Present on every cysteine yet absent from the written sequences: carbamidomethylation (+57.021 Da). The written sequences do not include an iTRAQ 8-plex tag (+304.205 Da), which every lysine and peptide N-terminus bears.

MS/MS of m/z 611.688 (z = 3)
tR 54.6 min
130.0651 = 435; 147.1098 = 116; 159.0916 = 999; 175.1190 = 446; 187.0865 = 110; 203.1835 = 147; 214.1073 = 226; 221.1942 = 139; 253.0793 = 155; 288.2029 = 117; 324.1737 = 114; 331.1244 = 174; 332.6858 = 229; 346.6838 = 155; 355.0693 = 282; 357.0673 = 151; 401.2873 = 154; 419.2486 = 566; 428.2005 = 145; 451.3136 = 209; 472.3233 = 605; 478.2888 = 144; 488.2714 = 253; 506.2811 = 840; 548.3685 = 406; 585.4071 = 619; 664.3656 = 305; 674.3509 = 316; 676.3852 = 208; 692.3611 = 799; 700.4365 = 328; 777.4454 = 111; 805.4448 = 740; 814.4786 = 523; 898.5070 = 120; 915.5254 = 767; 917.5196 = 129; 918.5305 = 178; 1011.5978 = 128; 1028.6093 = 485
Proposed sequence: NSWLLTNDIALIR (99%)
Calculated monoisotopic mass: 1832.0463 Da; Explained intensity: 68%; Backbone bonds with an ion: 11 of 12; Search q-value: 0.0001; Neutral mass: 1832.042 Da; Peptide ends: one end was not made by the enzyme; Stretches of unproven order: N1-S2
Fragment assignments:
130.0651 = 435 <n/a>; 147.1098 = 116 <n/a>; 159.0916 = 999 <imm. W>; 175.1190 = 446 <y(1)>; 187.0865 = 110 <n/a>; 203.1835 = 147 <n/a>; 214.1073 = 226 <n/a>; 221.1942 = 139 <n/a>; 253.0793 = 155 <n/a>; 288.2029 = 117 <y(2)>; 324.1737 = 114 <n/a>; 331.1244 = 174 <int TND>; 332.6858 = 229 <n/a>; 346.6838 = 155 <n/a>; 355.0693 = 282 <n/a>; 357.0673 = 151 <n/a>; 401.2873 = 154 <y(3)>; 419.2486 = 566 <n/a>; 428.2005 = 145 <n/a>; 451.3136 = 209 <n/a>; 472.3233 = 605 <y(4)>; 478.2888 = 144 <a(2)>; 488.2714 = 253 <b(2)-H2O>; 506.2811 = 840 <b(2)>; 548.3685 = 406 <n/a>; 585.4071 = 619 <y(5)>; 664.3656 = 305 <a(3)>; 674.3509 = 316 <b(3)-H2O>; 676.3852 = 208 <n/a>; 692.3611 = 799 <b(3)>; 700.4365 = 328 <y(6)>; 777.4454 = 111 <n/a>; 805.4448 = 740 <b(4)>; 814.4786 = 523 <y(7)>; 898.5070 = 120 <y(8)-NH3>; 915.5254 = 767 <y(8)>; 917.5196 = 129 <n/a>; 918.5305 = 178 <b(5)>; 1011.5978 = 128 <n/a>; 1028.6093 = 485 <y(9)>

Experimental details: Sample: Penaeus vannamei. Protein digestion was performed with trypsin. The mass spectrometer used for acquisition was Q Exactive HF.